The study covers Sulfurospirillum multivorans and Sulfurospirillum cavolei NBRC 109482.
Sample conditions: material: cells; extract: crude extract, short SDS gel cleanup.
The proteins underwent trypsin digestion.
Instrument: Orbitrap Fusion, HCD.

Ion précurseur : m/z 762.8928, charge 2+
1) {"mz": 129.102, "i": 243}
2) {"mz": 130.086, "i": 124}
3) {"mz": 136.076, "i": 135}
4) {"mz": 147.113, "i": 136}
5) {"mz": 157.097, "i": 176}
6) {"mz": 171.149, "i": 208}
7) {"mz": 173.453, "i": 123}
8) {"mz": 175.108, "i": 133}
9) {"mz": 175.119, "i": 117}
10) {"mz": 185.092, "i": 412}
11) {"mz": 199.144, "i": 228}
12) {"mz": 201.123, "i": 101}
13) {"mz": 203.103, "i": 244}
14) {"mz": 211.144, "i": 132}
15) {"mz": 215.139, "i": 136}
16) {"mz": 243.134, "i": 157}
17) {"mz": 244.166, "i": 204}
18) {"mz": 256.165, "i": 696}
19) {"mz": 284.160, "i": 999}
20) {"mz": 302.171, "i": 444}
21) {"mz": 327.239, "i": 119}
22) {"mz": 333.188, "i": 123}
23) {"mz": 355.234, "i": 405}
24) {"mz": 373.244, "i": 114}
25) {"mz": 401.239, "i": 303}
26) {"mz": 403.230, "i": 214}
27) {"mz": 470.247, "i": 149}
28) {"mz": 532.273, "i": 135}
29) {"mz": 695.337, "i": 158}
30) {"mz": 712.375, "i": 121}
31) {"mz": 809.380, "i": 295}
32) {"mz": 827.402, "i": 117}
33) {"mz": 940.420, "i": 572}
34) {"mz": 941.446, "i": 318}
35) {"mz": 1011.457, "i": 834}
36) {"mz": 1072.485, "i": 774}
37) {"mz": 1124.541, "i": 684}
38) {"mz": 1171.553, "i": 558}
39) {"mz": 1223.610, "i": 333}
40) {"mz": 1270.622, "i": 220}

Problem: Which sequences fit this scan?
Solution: TTVVLAMNYENAAK
Confidence: 99%

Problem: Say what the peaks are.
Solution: 284.160 b3-18, 1011.457 y9, 1124.541 y10, 940.420 y8, 302.171 b3, 185.092 b2-18, 1223.610 y11, 401.239 b4, 809.380 y7, 203.103 b2, 129.102 y1-18, 199.144 int. VV, 403.230 y4, 171.149 int. VV-28, 695.337 y6, 147.113 y1, 136.076 imm. Y, 532.273 y5, 175.108 a2, 130.086 y1-17, 373.244 a4, 201.123 y2-17